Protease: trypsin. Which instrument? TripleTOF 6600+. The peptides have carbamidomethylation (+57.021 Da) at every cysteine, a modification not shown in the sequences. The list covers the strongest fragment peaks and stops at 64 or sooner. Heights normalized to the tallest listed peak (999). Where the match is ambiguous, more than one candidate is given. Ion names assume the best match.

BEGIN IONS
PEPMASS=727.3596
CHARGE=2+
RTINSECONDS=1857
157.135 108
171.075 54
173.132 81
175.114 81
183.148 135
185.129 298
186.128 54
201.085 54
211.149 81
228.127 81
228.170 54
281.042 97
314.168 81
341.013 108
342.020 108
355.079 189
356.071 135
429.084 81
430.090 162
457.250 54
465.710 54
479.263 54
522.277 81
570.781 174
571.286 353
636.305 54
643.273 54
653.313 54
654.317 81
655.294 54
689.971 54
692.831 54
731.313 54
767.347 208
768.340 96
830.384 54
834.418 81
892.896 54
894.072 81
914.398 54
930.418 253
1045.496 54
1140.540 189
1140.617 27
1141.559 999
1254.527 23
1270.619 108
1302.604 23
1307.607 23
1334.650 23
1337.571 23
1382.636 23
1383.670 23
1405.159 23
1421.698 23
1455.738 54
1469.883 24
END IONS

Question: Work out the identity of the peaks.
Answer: 522.277 = y4, 653.313 = y5 +M, 767.347 = y6 +N, 930.418 = y7 +Y, 465.710 = y7²⁺, 1140.540 = y9 +PI, 570.781 = y9²⁺, 185.129 = b2 +AL, 314.168 = b3 +E, 157.135 = a2

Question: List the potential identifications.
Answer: ALEPIYNMFAER
Confidence: 99%
Competing matches: -